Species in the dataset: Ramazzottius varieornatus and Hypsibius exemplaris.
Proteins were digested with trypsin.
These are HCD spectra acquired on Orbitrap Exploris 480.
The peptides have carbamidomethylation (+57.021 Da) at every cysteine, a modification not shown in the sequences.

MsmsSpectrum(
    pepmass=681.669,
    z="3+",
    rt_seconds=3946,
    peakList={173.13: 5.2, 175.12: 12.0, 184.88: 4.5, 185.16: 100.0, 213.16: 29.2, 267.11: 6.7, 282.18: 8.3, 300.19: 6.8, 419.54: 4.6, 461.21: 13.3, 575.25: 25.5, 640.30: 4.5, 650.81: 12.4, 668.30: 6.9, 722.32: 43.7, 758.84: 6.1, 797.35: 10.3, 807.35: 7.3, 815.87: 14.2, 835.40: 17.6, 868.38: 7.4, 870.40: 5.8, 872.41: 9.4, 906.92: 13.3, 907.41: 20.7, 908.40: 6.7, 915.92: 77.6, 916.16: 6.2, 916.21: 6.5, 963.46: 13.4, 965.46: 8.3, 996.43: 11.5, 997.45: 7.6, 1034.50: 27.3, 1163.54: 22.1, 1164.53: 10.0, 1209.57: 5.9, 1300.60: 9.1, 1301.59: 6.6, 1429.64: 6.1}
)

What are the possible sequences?
LVSLNSEHEAQIFNGNDR (prob. 99%)

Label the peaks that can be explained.
175.12,y1+
461.21,y4+
575.25,y5+
722.32,y6+
835.40,y7+
963.46,y8+
1034.50,y9+
1163.54,y10+
1300.60,y11+
650.81,y11++
1429.64,y12+
758.84,y13++
815.87,y14++
872.41,y15++
915.92,y16++
965.46,y17++
213.16,b2+
300.19,b3+
807.35,y14-NH3++
906.92,y16-H2O++
907.41,y16-NH3++
282.18,b3-H2O+
185.16,a2+
267.11,int(EH)

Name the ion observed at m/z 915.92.
The signal at m/z 915.92 corresponds to y16++, namely the last 16 residues (SLNSEHEAQIFNGNDR), charge 2+.

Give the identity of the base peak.
The ion a2+ gives the peak at m/z 185.16; it corresponds to the first 2 residues (LV), charge 1+, minus CO.

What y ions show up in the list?
y1, y4, y5, y6, y7, y8, y9, y10, y11, y12, y13, y14, y15, y16 and y17.